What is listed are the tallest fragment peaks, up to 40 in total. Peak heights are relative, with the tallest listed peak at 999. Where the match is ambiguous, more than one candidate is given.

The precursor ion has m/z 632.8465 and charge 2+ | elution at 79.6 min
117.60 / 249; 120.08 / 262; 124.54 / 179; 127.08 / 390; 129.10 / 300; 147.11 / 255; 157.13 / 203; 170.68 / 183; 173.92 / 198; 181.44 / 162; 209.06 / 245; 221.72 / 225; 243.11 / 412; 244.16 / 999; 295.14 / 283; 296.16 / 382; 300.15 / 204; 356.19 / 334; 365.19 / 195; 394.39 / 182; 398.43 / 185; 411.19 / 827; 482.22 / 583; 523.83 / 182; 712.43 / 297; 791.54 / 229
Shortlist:
1. [Gln->pyro-Glu]-QALDAAINQLPK, 99%
Mods: cyclisation to pyroglutamate on the N-terminus
Molecular formula: C56H93N15O18
Mass error: -3.0 ppm
Explained intensity: 56%
Source protein: Putative RNA polymerase sigma-E factor (Sigma-24) (NITMOv2_4588, A0A0K2GJ48)
Position in protein: 134-145
Organism: Nitrospira moscoviensis
Observed mass: 1263.678 Da
Labelled peaks:
* 129.10 = y1-H2O
* 147.11 = y1
* 243.11 = internal NQ
* 244.16 = y2
* 296.16 = b3
* 300.15 = internal ALD
* 356.19 = internal INQ
* 411.19 = b4
* 482.22 = b5
* 712.43 = y6

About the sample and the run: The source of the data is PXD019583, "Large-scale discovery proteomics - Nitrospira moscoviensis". Taxon: Nitrospira moscoviensis. The proteins were cleaved with trypsin. The data come from Q Exactive.